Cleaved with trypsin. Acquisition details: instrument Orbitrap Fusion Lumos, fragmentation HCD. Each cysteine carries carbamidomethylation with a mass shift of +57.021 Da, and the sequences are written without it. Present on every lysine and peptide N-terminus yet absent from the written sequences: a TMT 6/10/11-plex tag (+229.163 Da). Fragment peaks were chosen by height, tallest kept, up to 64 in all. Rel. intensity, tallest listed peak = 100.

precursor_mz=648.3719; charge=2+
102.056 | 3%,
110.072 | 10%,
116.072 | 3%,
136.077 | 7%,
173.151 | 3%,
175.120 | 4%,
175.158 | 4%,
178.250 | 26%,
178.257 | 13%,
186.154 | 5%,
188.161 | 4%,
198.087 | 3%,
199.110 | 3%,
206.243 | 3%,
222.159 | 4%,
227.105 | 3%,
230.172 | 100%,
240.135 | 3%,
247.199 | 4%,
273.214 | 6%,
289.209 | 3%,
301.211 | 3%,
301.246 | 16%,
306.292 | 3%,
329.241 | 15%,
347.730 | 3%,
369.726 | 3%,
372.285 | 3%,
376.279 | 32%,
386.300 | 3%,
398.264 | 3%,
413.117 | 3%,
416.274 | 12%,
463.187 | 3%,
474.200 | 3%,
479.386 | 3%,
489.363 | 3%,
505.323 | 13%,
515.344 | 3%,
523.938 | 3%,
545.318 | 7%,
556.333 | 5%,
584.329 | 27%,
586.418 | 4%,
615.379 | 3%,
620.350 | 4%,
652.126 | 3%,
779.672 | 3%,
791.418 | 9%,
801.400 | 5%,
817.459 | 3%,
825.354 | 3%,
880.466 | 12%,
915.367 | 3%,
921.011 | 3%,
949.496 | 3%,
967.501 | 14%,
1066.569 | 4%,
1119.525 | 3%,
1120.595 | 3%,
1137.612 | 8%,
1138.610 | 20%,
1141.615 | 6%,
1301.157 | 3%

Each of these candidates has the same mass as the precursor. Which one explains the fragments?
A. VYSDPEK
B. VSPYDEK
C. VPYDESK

(B)
b and y ions matched to peaks: 5 for A, 8 for B and 3 for C.

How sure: 95%
Peak labels:
m/z 102.056: E immonium
m/z 136.077: Y immonium
m/z 230.172: tag ion
m/z 301.246: a(1)
m/z 329.241: b(1)
m/z 376.279: y(1)
m/z 398.264: b(2)-H2O
m/z 416.274: b(2)
m/z 463.187: SPYD internal
m/z 505.323: y(2)
m/z 620.350: y(3)
m/z 791.418: b(5)
m/z 880.466: y(5)
m/z 949.496: y(6)-H2O
m/z 967.501: y(6)